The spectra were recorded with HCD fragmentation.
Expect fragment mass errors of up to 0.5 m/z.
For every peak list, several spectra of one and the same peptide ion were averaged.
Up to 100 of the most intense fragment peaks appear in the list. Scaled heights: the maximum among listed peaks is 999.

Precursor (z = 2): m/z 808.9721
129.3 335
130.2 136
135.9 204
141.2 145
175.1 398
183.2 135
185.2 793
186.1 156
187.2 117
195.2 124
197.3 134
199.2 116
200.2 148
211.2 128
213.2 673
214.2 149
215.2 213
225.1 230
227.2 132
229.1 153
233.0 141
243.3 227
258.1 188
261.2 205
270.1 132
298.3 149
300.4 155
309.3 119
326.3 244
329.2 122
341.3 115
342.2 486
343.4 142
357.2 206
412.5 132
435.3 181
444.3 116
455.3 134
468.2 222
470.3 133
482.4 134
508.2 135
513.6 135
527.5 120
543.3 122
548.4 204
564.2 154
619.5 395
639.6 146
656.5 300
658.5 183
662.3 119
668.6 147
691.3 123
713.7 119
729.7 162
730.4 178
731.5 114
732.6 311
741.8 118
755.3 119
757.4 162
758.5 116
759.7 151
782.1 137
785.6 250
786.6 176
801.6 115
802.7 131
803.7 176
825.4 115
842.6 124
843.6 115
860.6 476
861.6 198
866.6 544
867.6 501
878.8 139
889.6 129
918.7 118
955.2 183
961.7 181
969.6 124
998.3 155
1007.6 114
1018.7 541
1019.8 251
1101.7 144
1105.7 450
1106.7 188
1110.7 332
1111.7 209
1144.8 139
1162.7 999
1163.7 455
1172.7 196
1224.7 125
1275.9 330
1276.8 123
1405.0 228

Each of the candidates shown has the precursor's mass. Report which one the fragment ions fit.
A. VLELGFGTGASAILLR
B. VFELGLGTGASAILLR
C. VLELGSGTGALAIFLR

Choice C, VLELGSGTGALAIFLR. Counting the matched b and y ions gives 9 for A, 2 for B and 20 for C.

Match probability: 99%
Labelled peaks: y1 (175.1) | a2 (185.2) | b2-H2O (195.2) | b2 (213.2) | b3 (342.2) | y3 (435.3) | b4 (455.3) | y4 (548.4) | y5 (619.5) | b7 (656.5) | y6 (732.6) | y15++ (759.7) | y7-H2O (785.6) | y7 (803.7) | y8 (860.6) | y8 M+1 (861.6) | y9 (961.7) | y10 (1018.7) | y10 M+1 (1019.8) | y11 (1105.7) | y11 M+1 (1106.7) | y12-H2O (1144.8) | y12 (1162.7) | y12 M+1 (1163.7) | y13 (1275.9) | y13 M+1 (1276.8) | y14 (1405.0)